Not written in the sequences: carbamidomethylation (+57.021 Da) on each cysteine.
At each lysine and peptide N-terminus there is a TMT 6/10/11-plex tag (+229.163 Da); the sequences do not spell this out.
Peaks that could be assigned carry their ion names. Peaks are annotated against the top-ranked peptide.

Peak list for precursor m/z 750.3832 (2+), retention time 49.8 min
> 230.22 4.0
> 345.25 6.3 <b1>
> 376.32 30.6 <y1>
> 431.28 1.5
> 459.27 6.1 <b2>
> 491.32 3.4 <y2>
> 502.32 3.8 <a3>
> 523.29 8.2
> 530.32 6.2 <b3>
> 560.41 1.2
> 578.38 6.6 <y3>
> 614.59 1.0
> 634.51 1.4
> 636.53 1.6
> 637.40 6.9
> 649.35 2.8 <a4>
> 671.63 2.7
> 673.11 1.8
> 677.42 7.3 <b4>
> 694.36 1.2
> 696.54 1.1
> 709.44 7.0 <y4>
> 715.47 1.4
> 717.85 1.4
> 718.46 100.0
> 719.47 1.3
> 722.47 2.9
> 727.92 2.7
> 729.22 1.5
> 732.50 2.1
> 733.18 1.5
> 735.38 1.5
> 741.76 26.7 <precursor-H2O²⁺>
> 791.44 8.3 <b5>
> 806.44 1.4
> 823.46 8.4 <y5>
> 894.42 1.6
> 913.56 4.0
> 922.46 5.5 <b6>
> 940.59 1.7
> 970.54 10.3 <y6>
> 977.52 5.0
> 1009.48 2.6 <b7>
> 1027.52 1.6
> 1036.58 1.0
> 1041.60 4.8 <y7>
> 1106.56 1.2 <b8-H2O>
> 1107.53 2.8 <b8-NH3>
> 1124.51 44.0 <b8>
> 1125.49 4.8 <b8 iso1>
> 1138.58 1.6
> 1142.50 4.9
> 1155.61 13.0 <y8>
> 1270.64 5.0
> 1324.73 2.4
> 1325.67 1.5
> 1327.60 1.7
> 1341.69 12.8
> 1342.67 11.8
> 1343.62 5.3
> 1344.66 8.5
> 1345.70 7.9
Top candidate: DNAFNMSDK
Estimated probability: 99%
Mods: only the fixed ones
Molecular formula: C58[13C]8H104N14[15N]2O21S
Calculated monoisotopic mass: 1498.7492 Da
Error: +1.8 ppm
Explained intensity: 48%
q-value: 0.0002
Stretches of unproven order: none

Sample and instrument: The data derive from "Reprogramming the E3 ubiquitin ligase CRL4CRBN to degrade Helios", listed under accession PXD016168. The specimen is from Homo sapiens. The sample: run type: fraction series; strain: Jurkat; material: cells; health: T-cell acute lymphoblastic leukemia cell line; time: 4 hours; tmt channels: vehicle (DMSO) x3, ALV1 1 µM, ALV2 1 µM; fraction: 9. Proteins were subjected to digestion with trypsin. Precursors were fragmented using CID; instrument: Orbitrap Fusion Lumos. Fragments were measured at unit resolution, so match them within 0.5 m/z.